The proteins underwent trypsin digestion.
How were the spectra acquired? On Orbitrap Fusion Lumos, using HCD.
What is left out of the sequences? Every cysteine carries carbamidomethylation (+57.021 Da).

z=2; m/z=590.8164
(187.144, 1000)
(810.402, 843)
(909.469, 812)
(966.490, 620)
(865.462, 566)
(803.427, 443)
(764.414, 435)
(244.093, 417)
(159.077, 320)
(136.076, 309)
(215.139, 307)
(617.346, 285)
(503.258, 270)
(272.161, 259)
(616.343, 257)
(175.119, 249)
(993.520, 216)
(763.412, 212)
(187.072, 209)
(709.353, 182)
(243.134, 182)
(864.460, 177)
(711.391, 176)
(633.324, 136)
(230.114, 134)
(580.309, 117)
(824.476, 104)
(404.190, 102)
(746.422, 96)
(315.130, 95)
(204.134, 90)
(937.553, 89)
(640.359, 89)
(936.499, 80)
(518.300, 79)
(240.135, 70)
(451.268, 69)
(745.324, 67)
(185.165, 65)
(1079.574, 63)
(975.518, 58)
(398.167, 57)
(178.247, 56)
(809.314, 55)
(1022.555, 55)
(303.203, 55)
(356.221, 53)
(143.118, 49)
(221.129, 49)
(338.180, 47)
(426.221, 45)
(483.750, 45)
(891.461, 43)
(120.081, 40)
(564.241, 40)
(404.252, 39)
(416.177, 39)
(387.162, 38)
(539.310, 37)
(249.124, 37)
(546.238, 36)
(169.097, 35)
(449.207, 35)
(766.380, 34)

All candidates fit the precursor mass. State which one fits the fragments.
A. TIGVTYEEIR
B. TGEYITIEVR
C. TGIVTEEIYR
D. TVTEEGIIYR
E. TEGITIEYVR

TGIVTEEIYR, candidate C. Matched b and y ion counts: 9 for A, 4 for B, 11 for C, 4 for D and 2 for E.

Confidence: high, 99%
Peak labels:
136.076,imm. Y
159.077,b2
175.119,y1
272.161,b3
338.180,y2
451.268,y3
580.309,y4
709.353,y5
810.402,y6
891.461,y7-H2O
909.469,y7
1022.555,y8
1079.574,y9
Looks chimeric with: DAGATFIVNDR, charge 2, m/z 589.79; its peaks: b2 187.072, b3 244.093, b4 315.130, y3 404.190, b5 416.177, y4 503.258, y5 616.343, y6 763.412, y7 864.460